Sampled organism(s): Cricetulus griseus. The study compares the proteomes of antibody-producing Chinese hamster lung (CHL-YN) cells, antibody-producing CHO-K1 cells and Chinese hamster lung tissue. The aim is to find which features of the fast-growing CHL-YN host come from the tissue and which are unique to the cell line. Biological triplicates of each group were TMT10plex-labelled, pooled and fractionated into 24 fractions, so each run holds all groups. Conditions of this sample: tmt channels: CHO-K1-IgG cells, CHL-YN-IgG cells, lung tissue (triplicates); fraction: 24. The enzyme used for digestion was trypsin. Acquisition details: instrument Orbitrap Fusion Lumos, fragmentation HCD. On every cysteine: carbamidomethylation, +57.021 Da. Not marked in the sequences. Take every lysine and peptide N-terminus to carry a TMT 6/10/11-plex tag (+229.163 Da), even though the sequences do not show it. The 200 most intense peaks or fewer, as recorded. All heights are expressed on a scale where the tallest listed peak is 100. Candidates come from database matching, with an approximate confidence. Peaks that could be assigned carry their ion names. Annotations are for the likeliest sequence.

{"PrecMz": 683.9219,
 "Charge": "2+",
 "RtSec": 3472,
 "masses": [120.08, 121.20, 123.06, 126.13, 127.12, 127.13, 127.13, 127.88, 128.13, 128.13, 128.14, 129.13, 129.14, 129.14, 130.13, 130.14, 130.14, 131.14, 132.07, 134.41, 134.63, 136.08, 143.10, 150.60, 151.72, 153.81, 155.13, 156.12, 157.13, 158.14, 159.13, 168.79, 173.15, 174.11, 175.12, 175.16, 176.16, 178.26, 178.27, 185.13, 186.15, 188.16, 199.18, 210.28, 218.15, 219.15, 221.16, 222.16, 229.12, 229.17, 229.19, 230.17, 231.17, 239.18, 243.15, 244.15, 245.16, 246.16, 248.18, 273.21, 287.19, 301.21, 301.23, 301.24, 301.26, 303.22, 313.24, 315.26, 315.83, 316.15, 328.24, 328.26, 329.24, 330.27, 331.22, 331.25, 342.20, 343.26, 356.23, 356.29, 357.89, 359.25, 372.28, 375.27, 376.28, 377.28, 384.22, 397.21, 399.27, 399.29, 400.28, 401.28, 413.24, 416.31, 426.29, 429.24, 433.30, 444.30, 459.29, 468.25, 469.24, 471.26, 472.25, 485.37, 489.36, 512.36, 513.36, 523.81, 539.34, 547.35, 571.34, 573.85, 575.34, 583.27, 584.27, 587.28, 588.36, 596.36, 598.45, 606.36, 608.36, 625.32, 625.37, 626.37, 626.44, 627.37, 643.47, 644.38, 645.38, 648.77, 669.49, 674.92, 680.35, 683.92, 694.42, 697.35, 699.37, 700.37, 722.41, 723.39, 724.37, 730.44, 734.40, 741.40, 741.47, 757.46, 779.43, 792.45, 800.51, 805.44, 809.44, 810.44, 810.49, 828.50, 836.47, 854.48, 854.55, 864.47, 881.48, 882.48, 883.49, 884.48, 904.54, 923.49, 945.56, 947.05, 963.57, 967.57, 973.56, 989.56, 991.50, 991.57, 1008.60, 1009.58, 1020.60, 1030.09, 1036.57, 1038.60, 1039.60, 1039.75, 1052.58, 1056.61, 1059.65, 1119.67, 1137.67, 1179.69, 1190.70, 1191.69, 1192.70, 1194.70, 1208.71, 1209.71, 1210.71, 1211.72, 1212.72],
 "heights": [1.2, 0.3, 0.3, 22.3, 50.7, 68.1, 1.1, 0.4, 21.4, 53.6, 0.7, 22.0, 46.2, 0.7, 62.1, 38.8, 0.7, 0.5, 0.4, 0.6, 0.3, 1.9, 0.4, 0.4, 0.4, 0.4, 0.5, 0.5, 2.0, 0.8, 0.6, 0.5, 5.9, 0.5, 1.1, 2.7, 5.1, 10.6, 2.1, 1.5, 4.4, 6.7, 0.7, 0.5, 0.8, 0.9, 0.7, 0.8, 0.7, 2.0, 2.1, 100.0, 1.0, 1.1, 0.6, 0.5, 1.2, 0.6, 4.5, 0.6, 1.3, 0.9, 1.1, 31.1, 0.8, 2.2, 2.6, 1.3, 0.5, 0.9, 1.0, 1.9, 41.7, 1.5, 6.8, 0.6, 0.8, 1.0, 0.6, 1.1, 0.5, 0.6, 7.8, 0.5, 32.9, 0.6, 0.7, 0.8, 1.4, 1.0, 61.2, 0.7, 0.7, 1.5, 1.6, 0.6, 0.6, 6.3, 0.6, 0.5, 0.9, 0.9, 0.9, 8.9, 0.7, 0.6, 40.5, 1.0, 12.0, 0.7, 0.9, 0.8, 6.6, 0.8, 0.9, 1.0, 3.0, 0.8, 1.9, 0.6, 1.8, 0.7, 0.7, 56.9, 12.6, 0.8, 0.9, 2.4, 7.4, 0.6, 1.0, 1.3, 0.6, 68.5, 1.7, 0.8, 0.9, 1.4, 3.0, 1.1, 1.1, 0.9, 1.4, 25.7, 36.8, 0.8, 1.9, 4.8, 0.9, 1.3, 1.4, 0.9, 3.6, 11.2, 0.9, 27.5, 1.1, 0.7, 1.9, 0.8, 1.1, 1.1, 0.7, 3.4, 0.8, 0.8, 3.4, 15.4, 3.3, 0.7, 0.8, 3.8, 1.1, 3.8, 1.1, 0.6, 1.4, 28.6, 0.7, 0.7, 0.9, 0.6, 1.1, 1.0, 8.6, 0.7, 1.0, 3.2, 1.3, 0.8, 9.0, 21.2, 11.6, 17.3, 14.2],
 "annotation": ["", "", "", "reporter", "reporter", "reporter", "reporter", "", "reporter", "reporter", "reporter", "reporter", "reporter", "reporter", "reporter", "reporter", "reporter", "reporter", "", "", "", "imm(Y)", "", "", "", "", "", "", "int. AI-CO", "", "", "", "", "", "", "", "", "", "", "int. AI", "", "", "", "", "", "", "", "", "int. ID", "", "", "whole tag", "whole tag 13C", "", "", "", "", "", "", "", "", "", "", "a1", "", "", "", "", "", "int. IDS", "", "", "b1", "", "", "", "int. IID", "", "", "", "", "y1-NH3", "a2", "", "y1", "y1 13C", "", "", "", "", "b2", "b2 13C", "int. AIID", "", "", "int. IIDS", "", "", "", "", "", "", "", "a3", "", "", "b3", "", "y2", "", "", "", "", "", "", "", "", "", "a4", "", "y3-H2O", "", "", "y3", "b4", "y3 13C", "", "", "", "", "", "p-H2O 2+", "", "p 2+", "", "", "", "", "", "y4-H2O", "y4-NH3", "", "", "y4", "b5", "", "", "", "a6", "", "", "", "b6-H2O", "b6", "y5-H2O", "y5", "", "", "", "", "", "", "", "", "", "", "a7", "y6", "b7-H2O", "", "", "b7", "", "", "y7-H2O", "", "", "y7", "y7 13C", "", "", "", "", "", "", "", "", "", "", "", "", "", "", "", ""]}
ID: VAIIDSYK, probability 99%
Calculated mass: 1365.8273 Da
Mass error: +1.4 ppm
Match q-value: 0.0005
Neutral mass: 1365.829 Da
Order taken from the database: none